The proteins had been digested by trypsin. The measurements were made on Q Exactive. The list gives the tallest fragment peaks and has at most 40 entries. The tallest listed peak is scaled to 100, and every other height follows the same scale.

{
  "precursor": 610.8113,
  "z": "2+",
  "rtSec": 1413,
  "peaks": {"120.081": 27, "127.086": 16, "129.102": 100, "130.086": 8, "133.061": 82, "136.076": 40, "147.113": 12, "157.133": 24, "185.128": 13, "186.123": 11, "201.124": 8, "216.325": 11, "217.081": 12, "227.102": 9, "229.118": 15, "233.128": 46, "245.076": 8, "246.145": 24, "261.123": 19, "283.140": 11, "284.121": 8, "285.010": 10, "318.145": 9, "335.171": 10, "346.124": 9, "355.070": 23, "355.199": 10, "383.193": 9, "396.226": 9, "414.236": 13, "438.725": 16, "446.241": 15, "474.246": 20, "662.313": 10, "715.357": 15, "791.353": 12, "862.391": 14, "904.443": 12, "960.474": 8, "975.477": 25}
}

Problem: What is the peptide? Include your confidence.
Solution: PYGKTDELAIN (99%)

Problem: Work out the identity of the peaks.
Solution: 133.061 -> y1, 233.128 -> a2, 136.076 -> Y immonium, 975.477 -> b9, 157.133 -> int LA-CO, 246.145 -> y2, 261.123 -> b2, 229.118 -> y2-NH3, 446.241 -> b4, 185.128 -> int LA, 217.081 -> int TD, 791.353 -> b7, 904.443 -> b8, 186.123 -> int GK, 662.313 -> b6, 318.145 -> b3, 346.124 -> int TDE, 245.076 -> int DE

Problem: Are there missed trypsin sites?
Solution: 1 skipped, after K4.

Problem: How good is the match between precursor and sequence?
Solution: The m/z should be 610.8115 in theory, so the error is -0.3 ppm.

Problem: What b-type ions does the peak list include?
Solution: b2, b3, b4, b6, b7, b8 and b9.